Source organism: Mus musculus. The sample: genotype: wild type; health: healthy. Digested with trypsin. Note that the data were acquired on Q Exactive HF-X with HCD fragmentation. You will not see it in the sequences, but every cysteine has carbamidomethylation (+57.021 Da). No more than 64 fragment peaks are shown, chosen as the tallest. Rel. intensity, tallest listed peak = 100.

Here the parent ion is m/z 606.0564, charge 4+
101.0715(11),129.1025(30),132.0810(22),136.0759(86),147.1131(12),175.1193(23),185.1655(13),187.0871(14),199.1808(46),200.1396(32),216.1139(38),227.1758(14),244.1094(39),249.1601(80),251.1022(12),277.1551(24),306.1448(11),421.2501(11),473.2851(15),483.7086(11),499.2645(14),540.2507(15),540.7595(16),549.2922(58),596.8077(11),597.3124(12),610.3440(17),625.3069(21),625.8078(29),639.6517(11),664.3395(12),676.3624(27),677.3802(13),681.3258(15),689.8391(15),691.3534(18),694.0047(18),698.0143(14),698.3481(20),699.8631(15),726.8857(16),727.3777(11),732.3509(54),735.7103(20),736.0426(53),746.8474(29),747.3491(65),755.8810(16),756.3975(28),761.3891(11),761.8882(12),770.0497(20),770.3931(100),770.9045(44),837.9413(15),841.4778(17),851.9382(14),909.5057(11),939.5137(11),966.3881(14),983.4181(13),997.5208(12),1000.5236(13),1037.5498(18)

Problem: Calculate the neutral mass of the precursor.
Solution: Applying (m/z − 1.00728) × 4 yields 2420.196 Da.

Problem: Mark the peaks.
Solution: 101.0715: imm Q, 136.0759: imm Y, 175.1193: y1, 199.1808: a2, 227.1758: b2, 421.2501: y3, 499.2645: y8^2, 639.6517: y15^3, 664.3395: y5, 694.0047: y16^3, 732.3509: y17^3, 755.8810: y12^2, 770.0497: y18^3, 997.5208: y8

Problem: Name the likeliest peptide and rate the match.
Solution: LLDYYDKHFTQPHVQDFVR
ID confidence: very high, 99%